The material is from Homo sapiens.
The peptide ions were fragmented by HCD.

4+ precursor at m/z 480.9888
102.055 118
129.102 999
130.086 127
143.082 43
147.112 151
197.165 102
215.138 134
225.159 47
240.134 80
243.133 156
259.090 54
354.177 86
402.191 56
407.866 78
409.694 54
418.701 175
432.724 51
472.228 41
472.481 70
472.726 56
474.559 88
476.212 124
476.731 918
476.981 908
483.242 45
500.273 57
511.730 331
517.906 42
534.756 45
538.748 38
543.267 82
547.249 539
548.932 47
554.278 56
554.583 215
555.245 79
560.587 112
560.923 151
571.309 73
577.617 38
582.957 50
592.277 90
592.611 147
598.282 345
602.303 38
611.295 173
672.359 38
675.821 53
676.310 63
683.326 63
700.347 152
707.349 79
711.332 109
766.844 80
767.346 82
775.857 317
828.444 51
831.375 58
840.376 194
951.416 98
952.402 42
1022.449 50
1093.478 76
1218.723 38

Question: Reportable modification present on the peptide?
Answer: No reportable modification.

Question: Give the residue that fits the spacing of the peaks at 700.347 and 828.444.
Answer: Here the gap is 128.097, a match for lysine (K) with its residue mass of 128.095.

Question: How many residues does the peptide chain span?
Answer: It contains 17 residues.

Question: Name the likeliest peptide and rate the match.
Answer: KLEEAEKAADESERGMK
Certainty: confident, 99%

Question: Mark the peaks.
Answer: {"102.06": "imm. E", "129.10": "y1-H2O", "130.09": "y1-NH3", "143.08": "internal AA", "147.11": "y1", "215.14": "internal LE-CO", "225.16": "b2-NH3", "243.13": "internal LE", "259.09": "internal EE", "354.18": "y6++", "407.87": "y11+++", "409.69": "y7-H2O++", "418.70": "y7++", "474.56": "y13+++", "476.21": "y8++", "476.73": "parent-NH3++++", "476.98": "parent-NH3++++ 13C", "483.24": "b4-NH3", "500.27": "b4", "511.73": "y9++", "534.76": "b10-NH3++", "547.25": "y10++", "554.28": "b5-NH3", "560.59": "y15+++", "560.92": "y15+++ 13C", "571.31": "b5", "592.28": "b16+++", "592.61": "b16+++ 13C", "598.28": "y16+++", "602.30": "y5-H2O", "611.30": "y11++", "675.82": "y12++", "683.33": "b6-NH3", "700.35": "b6", "707.35": "y6", "711.33": "y13++", "766.84": "y14-H2O++", "767.35": "y14-NH3++", "775.86": "y14++", "828.44": "b7", "831.38": "y15-H2O++", "840.38": "y15++", "951.42": "y8", "1022.45": "y9", "1093.48": "y10"}

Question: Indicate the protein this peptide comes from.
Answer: Tropomyosin beta chain (TPM2, P07951), residues 112 to 128; it is shared, with other genes numbering 3.

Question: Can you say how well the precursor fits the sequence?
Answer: The theoretical m/z is 480.9887, which gives an error of +0.1 ppm.

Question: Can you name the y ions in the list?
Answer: y1, y6, y7, y8, y9, y10, y11, y12, y13, y14, y15 and y16.